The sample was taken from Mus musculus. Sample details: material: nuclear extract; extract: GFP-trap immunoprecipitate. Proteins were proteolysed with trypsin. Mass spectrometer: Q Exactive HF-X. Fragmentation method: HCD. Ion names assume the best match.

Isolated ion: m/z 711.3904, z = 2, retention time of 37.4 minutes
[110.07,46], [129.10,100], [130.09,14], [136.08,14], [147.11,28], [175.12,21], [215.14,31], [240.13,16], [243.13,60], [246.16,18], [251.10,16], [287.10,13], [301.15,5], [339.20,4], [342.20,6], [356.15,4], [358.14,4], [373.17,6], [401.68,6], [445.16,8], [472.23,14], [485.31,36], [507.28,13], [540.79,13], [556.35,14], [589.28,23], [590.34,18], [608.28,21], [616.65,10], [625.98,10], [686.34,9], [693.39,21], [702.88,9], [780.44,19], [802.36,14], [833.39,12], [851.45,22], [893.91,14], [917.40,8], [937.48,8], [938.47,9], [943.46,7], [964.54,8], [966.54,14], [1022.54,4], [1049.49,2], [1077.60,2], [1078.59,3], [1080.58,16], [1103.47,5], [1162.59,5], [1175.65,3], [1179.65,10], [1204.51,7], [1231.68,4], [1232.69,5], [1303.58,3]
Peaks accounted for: y1 147.11, y4 485.31, y5 556.35, y7 780.44, y9 966.54, y10 1080.58, y10^2+ 540.79, y11 1179.65, b2 243.13, b3 342.20, b9 937.48, b11 1162.59, y1-H2O 129.10, y1-NH3 130.09, a2 215.14, parent-NH3^2+ 702.88, int. VNS 301.15, int. PQL 339.20, imm(H) 110.07
Candidates, best first: {"LEVNSVSHAPQLK": "99%"}
Formula: C62H104N18O20; Theoretical neutral mass: 1420.7674 Da; Mass error: -0.8 ppm; Matched intensity: 52%; Backbone bonds with an ion: 8 of 12; Precursor neutral mass: 1420.766 Da